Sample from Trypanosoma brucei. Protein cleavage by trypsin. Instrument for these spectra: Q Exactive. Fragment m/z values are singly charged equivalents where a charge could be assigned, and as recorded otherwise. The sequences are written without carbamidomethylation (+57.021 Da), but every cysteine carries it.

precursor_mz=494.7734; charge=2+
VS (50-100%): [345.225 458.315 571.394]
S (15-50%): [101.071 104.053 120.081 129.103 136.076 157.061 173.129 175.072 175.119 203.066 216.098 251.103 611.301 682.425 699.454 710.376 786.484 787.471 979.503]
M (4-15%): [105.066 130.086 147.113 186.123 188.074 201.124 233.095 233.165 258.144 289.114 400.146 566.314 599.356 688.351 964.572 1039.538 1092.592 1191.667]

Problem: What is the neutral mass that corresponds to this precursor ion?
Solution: 987.532 Da, where the mass equals 2 times (m/z − 1.00728).

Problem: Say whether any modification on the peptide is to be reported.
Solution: No reportable modification.

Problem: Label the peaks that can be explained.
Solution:
- y1 +R, 175.119
- y3 +GL, 345.225
- y5 +LI, 571.394
- y6 +Q, 699.454
- y7 +S, 786.484
- b2 +SD, 203.066
- y6-NH3, 682.425
- b4-H2O, 400.146
- a2, 175.072
- int(SQ), 216.098
- imm(Q), 101.071

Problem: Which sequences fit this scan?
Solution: {"SDSQLIGLR": 0.99}